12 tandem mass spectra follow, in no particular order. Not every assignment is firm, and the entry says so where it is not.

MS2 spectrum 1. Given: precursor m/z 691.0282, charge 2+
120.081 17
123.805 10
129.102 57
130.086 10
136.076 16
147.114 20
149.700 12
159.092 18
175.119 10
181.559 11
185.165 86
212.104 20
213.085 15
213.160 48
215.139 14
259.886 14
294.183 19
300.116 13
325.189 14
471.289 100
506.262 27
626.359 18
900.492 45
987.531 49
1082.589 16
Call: no confident match

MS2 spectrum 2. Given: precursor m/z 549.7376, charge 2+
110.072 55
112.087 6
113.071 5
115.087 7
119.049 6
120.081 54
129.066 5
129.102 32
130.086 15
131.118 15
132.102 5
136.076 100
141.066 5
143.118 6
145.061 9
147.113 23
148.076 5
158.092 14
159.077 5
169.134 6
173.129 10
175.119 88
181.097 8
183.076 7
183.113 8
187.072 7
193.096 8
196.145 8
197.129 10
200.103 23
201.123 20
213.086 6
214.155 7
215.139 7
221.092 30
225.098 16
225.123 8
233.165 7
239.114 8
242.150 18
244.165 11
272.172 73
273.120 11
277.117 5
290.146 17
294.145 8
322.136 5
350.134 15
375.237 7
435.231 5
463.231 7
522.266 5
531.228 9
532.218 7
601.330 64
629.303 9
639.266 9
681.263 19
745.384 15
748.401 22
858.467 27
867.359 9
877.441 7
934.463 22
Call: unidentified

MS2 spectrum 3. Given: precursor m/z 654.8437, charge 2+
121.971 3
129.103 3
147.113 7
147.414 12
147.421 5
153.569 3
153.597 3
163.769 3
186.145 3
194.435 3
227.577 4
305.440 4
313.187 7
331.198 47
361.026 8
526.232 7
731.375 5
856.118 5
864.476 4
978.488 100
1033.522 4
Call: not identified

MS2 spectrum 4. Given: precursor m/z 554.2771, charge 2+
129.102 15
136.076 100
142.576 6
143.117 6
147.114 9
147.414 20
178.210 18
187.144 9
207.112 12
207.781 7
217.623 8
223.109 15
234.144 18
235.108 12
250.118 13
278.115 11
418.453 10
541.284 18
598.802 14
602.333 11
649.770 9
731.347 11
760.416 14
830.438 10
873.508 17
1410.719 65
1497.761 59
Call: no reliable match

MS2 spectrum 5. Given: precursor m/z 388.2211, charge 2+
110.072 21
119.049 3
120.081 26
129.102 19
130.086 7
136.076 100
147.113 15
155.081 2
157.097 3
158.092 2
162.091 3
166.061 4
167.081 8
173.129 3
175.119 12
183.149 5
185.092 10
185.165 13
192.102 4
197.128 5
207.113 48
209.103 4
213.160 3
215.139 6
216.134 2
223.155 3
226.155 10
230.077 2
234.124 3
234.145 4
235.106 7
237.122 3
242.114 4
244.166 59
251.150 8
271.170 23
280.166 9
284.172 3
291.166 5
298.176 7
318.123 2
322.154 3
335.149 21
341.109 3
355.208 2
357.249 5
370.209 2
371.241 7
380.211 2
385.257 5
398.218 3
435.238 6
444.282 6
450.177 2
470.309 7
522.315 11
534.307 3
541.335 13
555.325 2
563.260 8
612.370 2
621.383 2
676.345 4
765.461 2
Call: YAPSIPK
Est. probability: 95%
Close rivals: none close
Modified residues: none
Mass error: +0.1 ppm
Matched intensity: 57%
Backbone bonds with an ion: 6 of 6
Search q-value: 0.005
Ion assignments: y1-H2O+ 129.102 | y1-NH3+ 130.086 | imm. Y 136.076 | y1+ 147.113 | internal PS-CO 157.097 | internal PS-H2O 167.081 | internal PS 185.092 | a2+ 207.113 | y2-H2O+ 226.155 | b2+ 235.106 | y2+ 244.166 | y5++ 271.170 | y6-NH3++ 298.176 | y3+ 357.249 | y4+ 444.282 | y5+ 541.335 | y6+ 612.370

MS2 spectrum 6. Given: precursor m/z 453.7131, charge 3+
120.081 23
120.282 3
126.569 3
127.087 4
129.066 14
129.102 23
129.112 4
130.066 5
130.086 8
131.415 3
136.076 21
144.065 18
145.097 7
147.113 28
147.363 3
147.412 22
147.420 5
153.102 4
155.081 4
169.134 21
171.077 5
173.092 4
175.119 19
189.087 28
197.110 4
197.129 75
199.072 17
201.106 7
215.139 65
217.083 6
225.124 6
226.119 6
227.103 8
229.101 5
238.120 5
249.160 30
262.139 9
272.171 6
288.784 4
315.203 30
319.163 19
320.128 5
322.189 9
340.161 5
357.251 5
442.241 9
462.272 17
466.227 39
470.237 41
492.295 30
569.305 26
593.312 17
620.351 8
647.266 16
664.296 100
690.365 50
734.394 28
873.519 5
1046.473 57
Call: no reliable match

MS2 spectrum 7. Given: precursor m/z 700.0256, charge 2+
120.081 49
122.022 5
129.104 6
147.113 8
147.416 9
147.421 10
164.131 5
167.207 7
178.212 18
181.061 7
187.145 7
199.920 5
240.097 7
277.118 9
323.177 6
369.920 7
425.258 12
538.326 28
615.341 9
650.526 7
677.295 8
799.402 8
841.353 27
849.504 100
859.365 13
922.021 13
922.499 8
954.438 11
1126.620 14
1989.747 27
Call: no confident match

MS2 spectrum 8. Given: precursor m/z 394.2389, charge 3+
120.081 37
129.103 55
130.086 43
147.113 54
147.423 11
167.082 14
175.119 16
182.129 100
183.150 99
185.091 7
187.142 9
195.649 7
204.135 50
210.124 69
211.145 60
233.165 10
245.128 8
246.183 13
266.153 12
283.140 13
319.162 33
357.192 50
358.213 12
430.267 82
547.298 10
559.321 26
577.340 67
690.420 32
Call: unassigned

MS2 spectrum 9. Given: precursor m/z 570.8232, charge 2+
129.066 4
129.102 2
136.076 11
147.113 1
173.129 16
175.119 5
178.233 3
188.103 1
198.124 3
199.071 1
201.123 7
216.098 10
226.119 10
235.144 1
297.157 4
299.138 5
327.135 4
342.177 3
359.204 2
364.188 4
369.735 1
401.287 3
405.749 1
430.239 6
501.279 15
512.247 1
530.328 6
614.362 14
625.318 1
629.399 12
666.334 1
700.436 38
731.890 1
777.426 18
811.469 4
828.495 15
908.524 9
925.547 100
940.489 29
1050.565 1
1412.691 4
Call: TNPQAVEILR
Est. probability: 99%
Close rivals: none close
Modified residues: none
Mass error: +1.7 ppm
Matched intensity: 59%
Backbone bonds with an ion: 7 of 9
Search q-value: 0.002
Ion assignments: y1+ 175.119 | a2+ 188.103 | internal PQ-CO 198.124 | b2-NH3+ 199.071 | b2+ 216.098 | internal PQ 226.119 | internal PQA 297.157 | y3+ 401.287 | y7-H2O++ 405.749 | b5+ 512.247 | y4+ 530.328 | y5+ 629.399 | y6+ 700.436 | y7-NH3+ 811.469 | y7+ 828.495 | y8-NH3+ 908.524 | y8+ 925.547

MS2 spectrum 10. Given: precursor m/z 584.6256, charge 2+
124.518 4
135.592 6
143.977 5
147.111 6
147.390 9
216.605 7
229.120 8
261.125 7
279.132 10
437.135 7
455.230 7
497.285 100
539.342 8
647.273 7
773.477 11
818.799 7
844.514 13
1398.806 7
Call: no confident match

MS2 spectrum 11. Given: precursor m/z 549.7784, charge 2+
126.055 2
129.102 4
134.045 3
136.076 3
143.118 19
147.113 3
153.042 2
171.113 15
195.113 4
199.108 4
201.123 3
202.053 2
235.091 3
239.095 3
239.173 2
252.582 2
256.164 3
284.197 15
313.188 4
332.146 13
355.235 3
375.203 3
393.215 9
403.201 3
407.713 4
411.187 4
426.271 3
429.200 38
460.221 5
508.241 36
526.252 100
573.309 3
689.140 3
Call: GIIAAM[+15.9949]PPPTD
Est. probability: 98%
Close rivals: none close
Modified residues: oxidation on M6
Mass error: -0.4 ppm
Matched intensity: 86%
Backbone bonds with an ion: 9 of 10
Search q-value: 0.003
Protein match: Uncharacterized protein LOC113500689 isoform X1 (LOC113500689, A0A7E5WAZ4)
Ion assignments: y1+ 134.045 | a2+ 143.118 | b2+ 171.113 | internal PP 195.113 | internal PT 199.108 | y2+ 235.091 | internal IAA 256.164 | b3+ 284.197 | y3+ 332.146 | b4+ 355.235 | internal PPPT 393.215 | internal IAAM[+15.9949] 403.201 | y4-H2O+ 411.187 | b5+ 426.271 | y4+ 429.200 | y5-H2O+ 508.241 | y5+ 526.252 | b6+ 573.309

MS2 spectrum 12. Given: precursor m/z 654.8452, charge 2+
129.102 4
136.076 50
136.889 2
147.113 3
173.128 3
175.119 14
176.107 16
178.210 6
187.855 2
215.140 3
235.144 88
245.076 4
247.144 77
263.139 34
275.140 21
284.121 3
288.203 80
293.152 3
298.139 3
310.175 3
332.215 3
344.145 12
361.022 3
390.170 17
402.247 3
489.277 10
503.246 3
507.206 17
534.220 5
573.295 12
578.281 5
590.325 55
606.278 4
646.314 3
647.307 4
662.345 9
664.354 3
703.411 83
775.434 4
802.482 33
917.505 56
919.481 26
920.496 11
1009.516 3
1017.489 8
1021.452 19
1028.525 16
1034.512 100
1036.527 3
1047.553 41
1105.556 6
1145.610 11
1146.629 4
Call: YVEDVLTSVQR
Est. probability: 99%
Close rivals: none close
Modified residues: none
Mass error: +2.8 ppm
Matched intensity: 50%
Backbone bonds with an ion: 9 of 10
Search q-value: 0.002
Protein match: Conserved oligomeric Golgi complex subunit 2 (LOC113498660, A0A7E5W2Q7)
Ion assignments: imm. Y 136.076 | y1+ 175.119 | internal LT 215.140 | a2+ 235.144 | internal ED 245.076 | b2+ 263.139 | internal VED 344.145 | y3+ 402.247 | y4+ 489.277 | b4+ 507.206 | y5-NH3+ 573.295 | a5+ 578.281 | y5+ 590.325 | b5+ 606.278 | y6+ 703.411 | y7+ 802.482 | y8+ 917.505 | y9-H2O+ 1028.525 | y10+ 1145.610

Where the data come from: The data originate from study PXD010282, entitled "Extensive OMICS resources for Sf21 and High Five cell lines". Species in the dataset: Spodoptera frugiperda and Trichoplusia ni. Proteins were cut into peptides with trypsin. Fragment m/z values are singly charged equivalents where a charge could be assigned, and as recorded otherwise.